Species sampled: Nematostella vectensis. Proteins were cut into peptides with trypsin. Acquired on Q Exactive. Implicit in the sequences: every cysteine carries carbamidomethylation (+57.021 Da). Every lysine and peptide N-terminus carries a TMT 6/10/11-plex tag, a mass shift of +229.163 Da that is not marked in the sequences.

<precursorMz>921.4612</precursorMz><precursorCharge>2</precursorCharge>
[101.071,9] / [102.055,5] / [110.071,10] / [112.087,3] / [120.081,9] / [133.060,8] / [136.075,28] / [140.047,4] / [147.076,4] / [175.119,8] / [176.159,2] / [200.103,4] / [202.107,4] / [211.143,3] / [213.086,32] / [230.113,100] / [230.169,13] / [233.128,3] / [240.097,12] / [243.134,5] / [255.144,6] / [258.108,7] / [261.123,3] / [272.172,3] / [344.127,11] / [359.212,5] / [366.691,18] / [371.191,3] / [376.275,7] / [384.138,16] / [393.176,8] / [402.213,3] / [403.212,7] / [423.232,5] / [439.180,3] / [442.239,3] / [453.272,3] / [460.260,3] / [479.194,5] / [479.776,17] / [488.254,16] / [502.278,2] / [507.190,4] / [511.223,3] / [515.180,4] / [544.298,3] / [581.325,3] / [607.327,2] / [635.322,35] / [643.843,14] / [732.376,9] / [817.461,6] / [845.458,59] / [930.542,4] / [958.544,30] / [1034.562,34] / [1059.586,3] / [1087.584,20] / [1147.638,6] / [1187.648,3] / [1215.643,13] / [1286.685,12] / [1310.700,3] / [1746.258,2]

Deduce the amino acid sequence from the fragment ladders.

For precursor m/z 921.4612 and charge 2+: neutral mass 1840.908 Da.

y ladder, read from the C-terminal end, beginning with water plus a proton (19.018):
y1 133.060: +114.042 = N
y2 230.113: +97.053 = P
y3 393.176: +163.063 = Y
Last y ion to MH+: 1448.74 = an unassigned stretch

b series, N-terminal residue first, counted from a proton (1.007):
b1 359.212: +358.205 = E with the terminal +229.16
b2 488.254: +129.042 = E
b3 635.322: +147.068 = F
b4 732.376: +97.054 = P
b5 845.458: +113.082 = L/I
b6 958.544: +113.086 = L/I
b7 1087.584: +129.040 = E
b8 1215.643: +128.059 = Q
b9 1286.685: +71.042 = A

Joining the ladders at b 1286.685 and y 393.176: 163.06 = Y

Match: EEFPLIEQAYYPN, calculated mass 1840.909 Da. Caveat: nothing in these steps tells L from I.

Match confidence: 99%
What each peak is: 133.060 -> y1, 230.113 -> y2, 393.176 -> y3, 359.212 -> b1, 488.254 -> b2, 635.322 -> b3, 732.376 -> b4, 845.458 -> b5, 958.544 -> b6, 1087.584 -> b7, 1215.643 -> b8, 1286.685 -> b9, 213.086 -> y2-NH3, 460.260 -> a2, 607.327 -> a3, 817.461 -> a5, 930.542 -> a6, 1059.586 -> a7, 1187.648 -> a8, 200.103 -> internal QA, 211.143 -> internal PL, 233.128 -> internal YP-CO, 240.097 -> internal EQ-H2O, 243.134 -> internal IE, 258.108 -> internal EQ, 261.123 -> internal YP, 371.191 -> internal IEQ, 453.272 -> internal PLIE, 581.325 -> internal PLIEQ, 101.071 -> immonium Q, 102.055 -> immonium E, 120.081 -> immonium F, 136.075 -> immonium Y, 230.169 -> tag ion